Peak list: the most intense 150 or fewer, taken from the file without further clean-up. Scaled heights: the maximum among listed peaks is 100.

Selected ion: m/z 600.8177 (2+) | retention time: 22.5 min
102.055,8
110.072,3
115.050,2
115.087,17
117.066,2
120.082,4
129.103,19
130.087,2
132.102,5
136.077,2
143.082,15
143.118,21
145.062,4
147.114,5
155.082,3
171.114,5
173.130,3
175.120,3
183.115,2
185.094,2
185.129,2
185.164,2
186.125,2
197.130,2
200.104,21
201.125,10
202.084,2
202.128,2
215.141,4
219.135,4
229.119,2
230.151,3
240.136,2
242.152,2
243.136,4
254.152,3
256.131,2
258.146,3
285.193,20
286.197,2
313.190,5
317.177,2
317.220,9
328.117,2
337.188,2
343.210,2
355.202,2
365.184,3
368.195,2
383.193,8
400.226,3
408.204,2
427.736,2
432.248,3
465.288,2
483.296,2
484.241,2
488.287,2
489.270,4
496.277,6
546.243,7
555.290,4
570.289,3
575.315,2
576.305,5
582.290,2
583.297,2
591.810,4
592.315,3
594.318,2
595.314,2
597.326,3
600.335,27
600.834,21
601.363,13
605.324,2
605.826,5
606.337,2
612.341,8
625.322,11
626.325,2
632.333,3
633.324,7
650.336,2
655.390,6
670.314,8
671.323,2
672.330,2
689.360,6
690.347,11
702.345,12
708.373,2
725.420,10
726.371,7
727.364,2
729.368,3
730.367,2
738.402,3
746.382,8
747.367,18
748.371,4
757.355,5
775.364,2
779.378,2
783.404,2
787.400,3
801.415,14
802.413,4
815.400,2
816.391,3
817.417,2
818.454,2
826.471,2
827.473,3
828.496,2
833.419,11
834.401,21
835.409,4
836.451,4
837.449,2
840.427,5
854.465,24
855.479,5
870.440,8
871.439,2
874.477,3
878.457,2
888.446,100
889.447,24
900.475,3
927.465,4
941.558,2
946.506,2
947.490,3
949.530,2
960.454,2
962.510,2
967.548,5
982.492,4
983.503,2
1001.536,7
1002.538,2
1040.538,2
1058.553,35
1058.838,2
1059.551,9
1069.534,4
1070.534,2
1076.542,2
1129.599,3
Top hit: AAGISVRPDDSL
Chance of being right: 0.99
Mass error: +5.2 ppm
Intensity explained: 44%
Cleavages seen: 9 of 11
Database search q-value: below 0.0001
From protein: Uncharacterized protein (DVU_0037, Q72G24)
Residues: 127-138
Taxon: Nitratidesulfovibrio vulgaris
Observed mass: 1199.621 Da
Annotated peaks:
  888.446 y_8
  1058.553 y_10
  889.447 y_8 iso1
  143.118 int GI-CO
  200.104 b_3
  285.193 a_4
  115.087 a_2
  143.082 b_2
  801.415 y_7
  702.345 y_6
  201.125 y_2-H2O
  1059.551 y_10 iso1
  870.440 y_8-H2O
  546.243 y_5
  1001.536 y_9
  655.390 b_7
  132.102 y_1
  313.190 b_4
  171.114 int GI
  802.413 y_7 iso1
  982.492 b_10
  591.810 parent-H2O++
  1069.534 b_11
  219.135 y_2
  1129.599 y_11
  592.315 parent-H2O++ iso1
  258.146 int GIS
  783.404 y_7-H2O
  983.503 b_10 iso1
  343.210 int SVR
  1040.538 y_10-H2O
  242.152 int AGI
  1002.538 y_9 iso1
  202.128 y_2-H2O iso1
  1070.534 b_11 iso1
  871.439 y_8-H2O iso1
  328.117 int PDD
  240.136 int GIS-H2O
  286.197 a_4 iso1

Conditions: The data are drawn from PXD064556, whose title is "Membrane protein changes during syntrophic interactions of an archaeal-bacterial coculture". The study's record names Nitratidesulfovibrio vulgaris str. Hildenborough and Methanococcus maripaludis S2. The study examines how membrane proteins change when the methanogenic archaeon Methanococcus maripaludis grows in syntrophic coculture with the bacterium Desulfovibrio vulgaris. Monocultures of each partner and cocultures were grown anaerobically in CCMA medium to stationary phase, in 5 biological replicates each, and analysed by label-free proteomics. Recorded for this sample: material: whole cells; medium: CCMA medium, anaerobic, 37 °C; time: stationary phase. Digest: trypsin. The measurements used Orbitrap Exploris 480 as the mass spectrometer and HCD for fragmentation.